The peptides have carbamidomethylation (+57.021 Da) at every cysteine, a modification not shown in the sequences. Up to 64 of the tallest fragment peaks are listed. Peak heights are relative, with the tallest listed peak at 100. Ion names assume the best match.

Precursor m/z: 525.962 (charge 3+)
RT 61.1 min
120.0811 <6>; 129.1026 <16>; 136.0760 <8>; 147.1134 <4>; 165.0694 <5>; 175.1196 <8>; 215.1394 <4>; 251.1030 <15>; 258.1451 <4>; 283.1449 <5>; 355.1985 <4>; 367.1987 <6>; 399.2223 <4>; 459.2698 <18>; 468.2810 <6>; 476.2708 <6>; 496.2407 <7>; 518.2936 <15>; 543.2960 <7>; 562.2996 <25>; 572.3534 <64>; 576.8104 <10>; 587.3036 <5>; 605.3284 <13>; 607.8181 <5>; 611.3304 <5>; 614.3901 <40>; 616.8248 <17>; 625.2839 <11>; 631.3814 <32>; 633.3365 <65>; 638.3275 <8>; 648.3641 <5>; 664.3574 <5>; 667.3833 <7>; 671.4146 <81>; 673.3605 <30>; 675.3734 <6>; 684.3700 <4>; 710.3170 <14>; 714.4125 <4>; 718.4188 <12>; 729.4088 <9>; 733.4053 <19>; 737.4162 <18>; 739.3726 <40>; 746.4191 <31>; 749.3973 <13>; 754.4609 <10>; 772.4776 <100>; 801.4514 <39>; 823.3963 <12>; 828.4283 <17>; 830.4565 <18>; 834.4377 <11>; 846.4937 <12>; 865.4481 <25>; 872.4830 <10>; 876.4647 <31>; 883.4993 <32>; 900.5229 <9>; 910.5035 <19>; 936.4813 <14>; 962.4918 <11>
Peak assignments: y1 147.1134; y5 614.3901; y6 729.4088; y7 830.4565; b4 562.2996; b5 633.3365; b6 746.4191; b8 962.4918; y1-H2O 129.1026; Imm-Y 136.0760
Sequence: IRYEAITDPEKLK (prob. 0.99)
Modifications: none | Chemical formula: C71H118N18O22 | Theoretical neutral mass: 1574.8668 Da | Explained intensity: 20% | Bond coverage: 6 of 12 | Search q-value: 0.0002 | Order taken from the database: I1-E4, P9-L12

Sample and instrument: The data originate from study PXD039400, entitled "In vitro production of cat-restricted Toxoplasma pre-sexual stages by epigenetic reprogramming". Species listed for the study: Homo sapiens and Toxoplasma gondii RH. The digest was prepared with trypsin. Mass spectrometer used: Q Exactive HF.